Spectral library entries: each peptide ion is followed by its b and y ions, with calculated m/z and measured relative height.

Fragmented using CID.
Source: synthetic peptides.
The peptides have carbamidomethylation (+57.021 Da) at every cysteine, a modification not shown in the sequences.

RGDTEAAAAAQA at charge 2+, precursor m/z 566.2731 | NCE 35
218.114   13 y2 | 289.151   11 y3 | 360.188   8 y4 | 386.683   4 b8^2 | 422.201   30 b9^2 | 430.204   2 b4 | 431.225   5 y5 | 457.720   100 b10^2
502.262   10 y6 | 521.749   91 b11^2 | 559.247   3 b5 | 630.284   7 b6 | 701.321   10 b7 | 702.342   5 y8 | 772.358   33 b8 | 843.396   48 b9
914.433   56 b10

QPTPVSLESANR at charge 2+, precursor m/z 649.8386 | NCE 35
226.119   1 b2 | 289.162   7 y2 | 327.166   2 b3 | 360.199   7 y3 | 447.231   38 y4 | 486.759   57 y9^2 | 537.283   26 y10^2 | 576.274   55 y5
585.809   4 y11^2 | 610.320   2 b6 | 689.358   26 y6 | 776.390   100 y7 | 852.446   1 b8 | 875.458   2 y8 | 972.511   11 y9 | 1073.559   4 y10
1124.558   1 b11

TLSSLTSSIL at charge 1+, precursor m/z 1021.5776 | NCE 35
389.203   3 b4 | 502.287   9 b5 | 520.298   7 y5 | 603.335   7 b6 | 633.382   4 y6 | 690.367   11 b7 | 720.414   4 y7 | 777.399   22 b8
807.446   5 y8 | 890.483   100 b9

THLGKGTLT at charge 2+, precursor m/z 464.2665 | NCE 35
233.150   3 y2 | 239.114   68 b2 | 334.197   2 y3 | 348.195   2 b7^2 | 352.198   43 b3 | 404.737   43 b8^2 | 409.219   3 b4 | 413.743   35 y8^2
519.314   3 y5 | 537.314   2 b5 | 576.335   47 y6 | 594.336   3 b6 | 689.419   100 y7 | 695.383   5 b7 | 808.468   7 b8

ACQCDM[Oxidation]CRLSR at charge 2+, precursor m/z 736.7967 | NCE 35
419.705   33 y6^2 | 635.191   67 b5 | 691.367   100 y5 | 838.402   100 y6